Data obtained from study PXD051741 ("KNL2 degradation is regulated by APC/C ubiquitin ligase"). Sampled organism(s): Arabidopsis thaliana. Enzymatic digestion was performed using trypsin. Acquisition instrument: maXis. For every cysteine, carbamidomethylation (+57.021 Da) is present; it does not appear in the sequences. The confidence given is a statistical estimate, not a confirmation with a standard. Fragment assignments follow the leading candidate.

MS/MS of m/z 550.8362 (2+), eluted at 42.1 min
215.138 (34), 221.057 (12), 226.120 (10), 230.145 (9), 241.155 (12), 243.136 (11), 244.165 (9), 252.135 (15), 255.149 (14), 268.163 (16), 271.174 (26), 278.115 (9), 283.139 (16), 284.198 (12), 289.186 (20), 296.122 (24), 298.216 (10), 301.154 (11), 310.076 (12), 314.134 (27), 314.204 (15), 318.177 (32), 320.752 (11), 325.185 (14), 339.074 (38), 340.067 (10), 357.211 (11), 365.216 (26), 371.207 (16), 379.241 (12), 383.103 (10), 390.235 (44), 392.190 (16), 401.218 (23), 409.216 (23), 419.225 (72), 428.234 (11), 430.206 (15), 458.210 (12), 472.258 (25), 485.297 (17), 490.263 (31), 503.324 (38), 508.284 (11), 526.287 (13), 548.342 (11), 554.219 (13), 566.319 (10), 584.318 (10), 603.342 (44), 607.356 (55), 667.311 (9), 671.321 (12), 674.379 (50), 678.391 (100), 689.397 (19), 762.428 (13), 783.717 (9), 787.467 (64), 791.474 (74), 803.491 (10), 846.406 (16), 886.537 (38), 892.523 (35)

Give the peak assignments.
318.177 -> y3+ +GNK; 419.225 -> y4+ +T; 490.263 -> y5+ +A; 603.342 -> y6+ +L; 674.379 -> y7+ +A; 787.467 -> y8+ +L; 886.537 -> y9+ +V; 215.138 -> b2+ +TL; 314.204 -> b3+ +V; 301.154 -> y3-NH3+; 401.218 -> y4-H2O+; 472.258 -> y5-H2O+; 284.198 -> internal-VLA; 357.211 -> internal-ALAT

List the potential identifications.
TLVLALATGNK
Confidence: confident

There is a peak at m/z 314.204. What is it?
What appears at m/z 314.204 is b3+, namely the first 3 residues (TLV), charge 1+.

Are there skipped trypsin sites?
No site was missed.

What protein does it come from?
Protein transport protein SEC31 homolog B (SEC31B, Q8L611), residues 721 to 731 (shared; other genes: 4).